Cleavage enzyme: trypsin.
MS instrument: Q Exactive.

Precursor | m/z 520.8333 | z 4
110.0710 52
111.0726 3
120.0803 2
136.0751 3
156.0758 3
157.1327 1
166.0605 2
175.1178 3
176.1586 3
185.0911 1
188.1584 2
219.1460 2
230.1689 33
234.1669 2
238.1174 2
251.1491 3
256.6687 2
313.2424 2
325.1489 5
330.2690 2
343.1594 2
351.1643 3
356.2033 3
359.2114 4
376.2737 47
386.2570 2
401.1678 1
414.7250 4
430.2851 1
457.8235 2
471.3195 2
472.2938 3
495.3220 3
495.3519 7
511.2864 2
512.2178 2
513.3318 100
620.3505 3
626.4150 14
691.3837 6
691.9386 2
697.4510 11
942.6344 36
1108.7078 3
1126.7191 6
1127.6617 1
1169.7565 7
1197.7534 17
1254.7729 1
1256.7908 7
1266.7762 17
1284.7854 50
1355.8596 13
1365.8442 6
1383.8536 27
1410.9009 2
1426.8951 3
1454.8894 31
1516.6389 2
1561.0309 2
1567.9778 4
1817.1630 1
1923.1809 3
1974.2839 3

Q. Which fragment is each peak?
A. y1 376.2737 | y2 513.3318 | y3 626.4150 | y4 697.4510 | b1 359.2114 | b2 472.2938 | b4 942.6344 | b6 1126.7191 | b7 1197.7534 | b8 1284.7854 | b9 1383.8536 | b10 1454.8894 | b11 1567.9778 | y2-18 495.3220 | b6-18 1108.7078 | b8-18 1266.7762 | b9-18 1365.8442 | a7 1169.7565 | a8 1256.7908 | a9 1355.8596 | a10 1426.8951 | int PS 185.0911 | int LH 251.1491 | int PSAS 343.1594 | imm H 110.0710 | whole tag 230.1689 | imm H 13C 111.0726

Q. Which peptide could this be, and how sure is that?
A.
1. (tmt)-ELLK(tmt)PSASVALHK(tmt)	99%

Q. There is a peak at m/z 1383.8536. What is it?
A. m/z: 1383.8536 | Ion: b9 | Description: the first 9 residues (ELLKPSASV), charge 1+

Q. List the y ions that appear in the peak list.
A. y1, y2, y3 and y4.

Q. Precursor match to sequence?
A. Taking 520.8329 as the calculated m/z, the error equals +0.8 ppm.

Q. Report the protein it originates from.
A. 26S proteasome regulatory subunit 6B (NEMVEDRAFT_v1g236753, A7RYL2), residues 121 to 133 (shared; other genes: 1).